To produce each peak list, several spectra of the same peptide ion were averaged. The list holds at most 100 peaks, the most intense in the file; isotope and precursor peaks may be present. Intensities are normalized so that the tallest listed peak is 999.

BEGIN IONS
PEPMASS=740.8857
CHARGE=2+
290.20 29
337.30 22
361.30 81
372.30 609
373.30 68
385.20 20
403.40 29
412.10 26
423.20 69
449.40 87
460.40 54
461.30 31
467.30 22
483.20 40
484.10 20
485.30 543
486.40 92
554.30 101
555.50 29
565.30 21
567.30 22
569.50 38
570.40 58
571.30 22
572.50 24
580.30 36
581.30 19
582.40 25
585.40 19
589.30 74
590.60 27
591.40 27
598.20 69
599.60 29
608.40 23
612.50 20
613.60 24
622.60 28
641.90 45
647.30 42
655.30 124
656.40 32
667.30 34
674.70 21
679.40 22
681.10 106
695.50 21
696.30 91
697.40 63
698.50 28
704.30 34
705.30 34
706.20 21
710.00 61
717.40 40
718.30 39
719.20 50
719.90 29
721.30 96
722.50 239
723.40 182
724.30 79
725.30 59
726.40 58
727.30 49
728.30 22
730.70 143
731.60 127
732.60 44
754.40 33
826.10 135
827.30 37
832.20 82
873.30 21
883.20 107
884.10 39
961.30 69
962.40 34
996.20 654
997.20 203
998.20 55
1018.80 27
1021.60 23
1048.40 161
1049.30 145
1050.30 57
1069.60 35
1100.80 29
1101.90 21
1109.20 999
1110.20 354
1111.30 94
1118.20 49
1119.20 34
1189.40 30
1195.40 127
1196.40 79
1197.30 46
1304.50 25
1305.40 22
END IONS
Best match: Q[Gln->pyro-Glu]NSVADEVGLLPQK
Match probability: 0.95
Next best: nothing close
Modifications: cyclisation to pyroglutamate on Q1; Chemical formula: C64H105N17O23; Calculated monoisotopic mass: 1479.7569 Da; Cleavages seen: 5 of 13; Residues whose order the peaks leave open: Q1-V4, A5-E7, G9-L10, P12-K14
What each peak is:
  372.30 y3 +PQK
  485.30 y4 +L
  655.30 y6 +GL
  754.40 y7 +V
  412.10 b4
  826.10 b8
  996.20 b10 +GL
  1109.20 b11 +L
  710.00 b7-NH3
  1189.40 b12-NH3
  883.20 b9 or y8
  373.30 y3 13C
  486.40 y4 13C
  656.40 y6 13C
  997.20 b10 13C
  1110.20 b11 13C

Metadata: The sample was prepared from Rattus norvegicus. The peptide ions were fragmented by CID. Fragment tolerance: 0.5 m/z.